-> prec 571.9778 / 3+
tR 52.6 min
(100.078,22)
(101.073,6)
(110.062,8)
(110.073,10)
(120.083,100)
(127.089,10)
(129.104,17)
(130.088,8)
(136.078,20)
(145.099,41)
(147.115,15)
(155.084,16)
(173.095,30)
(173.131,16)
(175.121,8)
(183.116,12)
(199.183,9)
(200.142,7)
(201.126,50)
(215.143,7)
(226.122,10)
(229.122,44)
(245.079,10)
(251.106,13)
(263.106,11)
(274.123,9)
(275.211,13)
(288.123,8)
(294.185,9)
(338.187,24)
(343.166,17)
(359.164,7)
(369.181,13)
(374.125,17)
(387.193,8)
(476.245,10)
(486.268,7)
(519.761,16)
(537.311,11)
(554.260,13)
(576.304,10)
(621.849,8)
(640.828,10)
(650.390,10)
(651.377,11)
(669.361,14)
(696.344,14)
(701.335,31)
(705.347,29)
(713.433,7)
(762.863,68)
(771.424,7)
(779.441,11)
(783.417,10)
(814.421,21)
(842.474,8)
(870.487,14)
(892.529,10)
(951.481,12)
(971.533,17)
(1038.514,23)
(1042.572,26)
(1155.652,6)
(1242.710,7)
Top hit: ATADISIATGYIFDKK [90%]
Chemical formula: C78H124N18O25
Calculated monoisotopic mass: 1712.8985 Da
Mass error: +7.6 ppm
Share of listed intensity explained: 37%
Cleavages seen: 11 of 15
Residues whose order the peaks leave open: A1-T2, A3-D4, G10-Y11, F13-D14
Peaks accounted for:
  120.083 imm F
  145.099 a2
  173.095 b2
  1042.572 y9
  136.078 imm Y
  129.104 y1-H2O
  971.533 y8
  155.084 b2-H2O
  147.115 y1
  870.487 y7
  275.211 y2
  537.311 y4
  650.390 y5
  226.122 b3-H2O
  621.849 y11++
  130.088 y1-NH3
  387.193 int. ADIS
  288.123 int. TAD
  771.424 y14++
  486.268 y8++
  359.164 b4
  1155.652 y10

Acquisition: Sample conditions: material: bacterial cells; medium: meat simulation medium; time: exponential growth phase. Digestion of the proteins employed trypsin. Fragmentation: HCD; instrument: Q Exactive HF-X.